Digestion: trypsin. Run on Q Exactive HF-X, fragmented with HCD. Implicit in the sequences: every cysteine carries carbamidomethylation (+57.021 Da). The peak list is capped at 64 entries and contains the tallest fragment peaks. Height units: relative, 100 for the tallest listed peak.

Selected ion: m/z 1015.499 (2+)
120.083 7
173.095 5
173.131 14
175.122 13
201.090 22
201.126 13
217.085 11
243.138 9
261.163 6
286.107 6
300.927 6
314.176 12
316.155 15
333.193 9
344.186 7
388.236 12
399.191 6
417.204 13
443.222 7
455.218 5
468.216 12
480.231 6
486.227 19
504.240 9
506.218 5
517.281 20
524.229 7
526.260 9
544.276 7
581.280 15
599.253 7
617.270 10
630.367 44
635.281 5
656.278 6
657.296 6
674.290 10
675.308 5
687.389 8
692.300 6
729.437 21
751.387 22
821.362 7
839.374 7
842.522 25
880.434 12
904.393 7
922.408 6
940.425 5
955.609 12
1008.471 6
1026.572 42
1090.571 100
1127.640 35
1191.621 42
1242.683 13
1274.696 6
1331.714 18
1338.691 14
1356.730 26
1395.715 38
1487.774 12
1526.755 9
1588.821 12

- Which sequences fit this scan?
  SLDTSMGFTPLEGLTM[Oxidation]GTR - very strong

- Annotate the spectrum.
  y1	175.122
y3	333.193
y4	480.231
y5	581.280
y7	751.387
y8	880.434
y10	1090.571
y11	1191.621
y12	1338.691
y13	1395.715
y14	1526.755
b2	201.126
b3	316.155
b4	417.204
b5	504.240
b6	635.281
b7	692.300
b8	839.374
b9	940.425
y7-CH4SO	687.389
y10-CH4SO	1026.572
y12-CH4SO	1274.696
y13-CH4SO	1331.714
b4-H2O	399.191
b5-H2O	486.227
b6-H2O	617.270
b7-H2O	674.290
b8-H2O	821.362
b9-H2O	922.408
a2	173.131
internal DT	217.085
internal LE	243.138
immonium F	120.083
Apparently also in the isolation window: AEIETMNDGDILVLENVR [z=2] - b2 201.090, b3 314.176, y3 388.236, b4 443.222, y4 517.281, y5 630.367, b6 675.308, y6 729.437, y7 842.522, y8 955.609, y11 1242.683, y12 1356.730, y13 1487.774, y14 1588.821